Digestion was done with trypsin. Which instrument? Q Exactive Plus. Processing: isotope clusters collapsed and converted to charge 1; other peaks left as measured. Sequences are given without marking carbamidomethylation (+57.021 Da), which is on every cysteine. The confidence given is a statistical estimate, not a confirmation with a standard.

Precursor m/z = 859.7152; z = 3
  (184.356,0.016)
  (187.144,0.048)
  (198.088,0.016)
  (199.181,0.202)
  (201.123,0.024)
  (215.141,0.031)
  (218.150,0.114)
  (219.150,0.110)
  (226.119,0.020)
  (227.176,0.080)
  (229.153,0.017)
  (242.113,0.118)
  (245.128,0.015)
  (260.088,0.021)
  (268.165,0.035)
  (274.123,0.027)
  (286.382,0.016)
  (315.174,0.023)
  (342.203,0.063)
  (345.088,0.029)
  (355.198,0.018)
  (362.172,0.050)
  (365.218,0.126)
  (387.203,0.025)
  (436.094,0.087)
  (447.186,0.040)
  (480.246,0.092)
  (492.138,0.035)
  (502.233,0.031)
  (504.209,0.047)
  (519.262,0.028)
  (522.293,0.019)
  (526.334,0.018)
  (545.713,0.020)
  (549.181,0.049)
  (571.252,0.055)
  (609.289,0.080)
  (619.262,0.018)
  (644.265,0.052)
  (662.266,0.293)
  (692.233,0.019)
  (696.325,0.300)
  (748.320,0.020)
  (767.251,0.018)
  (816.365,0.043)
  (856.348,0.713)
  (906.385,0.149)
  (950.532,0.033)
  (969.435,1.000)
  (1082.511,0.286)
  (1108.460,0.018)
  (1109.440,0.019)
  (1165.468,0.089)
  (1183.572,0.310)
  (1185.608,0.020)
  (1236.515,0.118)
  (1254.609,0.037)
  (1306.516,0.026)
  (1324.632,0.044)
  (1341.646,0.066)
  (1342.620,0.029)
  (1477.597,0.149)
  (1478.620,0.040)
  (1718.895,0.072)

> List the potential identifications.
LLDCCPFSDGASATILCSEDFAK
Confidence in the match: 0.99

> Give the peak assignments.
internal TI-CO: 187.144
a2: 199.181
y2-NH3: 201.123
internal TI: 215.141
y2: 218.150
b2: 227.176
internal PF: 245.128
internal SDG: 260.088
internal LC: 274.123
b3: 342.203
y3: 365.218
internal DCC: 436.094
internal PFSD: 447.186
y4: 480.246
internal CSED: 492.138
b4: 502.233
internal PFSDG: 504.209
internal LDCC: 549.181
y5: 609.289
b5: 662.266
y6: 696.325
y7: 856.348
b7: 906.385
y8: 969.435
y9: 1082.511
b9: 1108.460
b10: 1165.468
y10: 1183.572
b11: 1236.515
y11: 1254.609
y12: 1341.646
b14-H2O: 1477.597

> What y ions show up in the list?
y2, y3, y4, y5, y6, y7, y8, y9, y10, y11 and y12.

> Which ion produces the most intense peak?
The annotation at m/z 969.435 is y8, which stands for the last 8 residues (LCSEDFAK), charge 1+.

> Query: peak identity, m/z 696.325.
The peak at m/z 696.325 belongs to y6, i.e. the last 6 residues (SEDFAK), charge 1+.